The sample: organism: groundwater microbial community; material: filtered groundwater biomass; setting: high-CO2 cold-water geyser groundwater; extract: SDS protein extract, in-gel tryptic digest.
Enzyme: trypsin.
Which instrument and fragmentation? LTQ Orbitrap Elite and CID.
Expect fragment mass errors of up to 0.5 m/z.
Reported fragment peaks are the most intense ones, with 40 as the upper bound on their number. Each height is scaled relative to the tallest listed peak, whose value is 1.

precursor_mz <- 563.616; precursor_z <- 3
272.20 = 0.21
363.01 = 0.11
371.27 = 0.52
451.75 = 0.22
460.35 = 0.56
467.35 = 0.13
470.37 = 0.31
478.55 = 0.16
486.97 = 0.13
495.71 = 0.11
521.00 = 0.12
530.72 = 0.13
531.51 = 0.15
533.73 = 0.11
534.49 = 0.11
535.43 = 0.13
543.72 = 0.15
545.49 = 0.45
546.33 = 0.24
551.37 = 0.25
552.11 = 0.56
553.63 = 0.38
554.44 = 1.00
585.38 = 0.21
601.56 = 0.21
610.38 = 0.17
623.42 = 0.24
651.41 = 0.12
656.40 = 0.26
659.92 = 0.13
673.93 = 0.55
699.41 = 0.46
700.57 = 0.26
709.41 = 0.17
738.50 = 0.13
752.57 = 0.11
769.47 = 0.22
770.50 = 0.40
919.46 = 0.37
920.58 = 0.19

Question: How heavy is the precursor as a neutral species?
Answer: The neutral mass is 1687.826 Da, from (m/z − 1.00728) × 3.

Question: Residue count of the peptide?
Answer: 15 residues.

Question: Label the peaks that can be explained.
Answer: y2 +PR (272.20); y4 +VV (470.37); y5 +D (585.38); y6 +N (699.41); y7 +A (770.50); y8^2+ +Y (467.35); y14^3+ (521.00); b8 (919.46); b8^2+ (460.35); b9^2+ +A (495.71); b11^2+ +ND (610.38); b13^2+ +VV (709.41); b9-18^2+ (486.97); y3 or b3 (371.27); y12^2+ or b12^2+ (659.92); y6 isotope (700.57); b8 isotope (920.58)

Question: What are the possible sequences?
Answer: QKNEGQAYANDVVPR
Reliability: 99%
Close rivals: n/a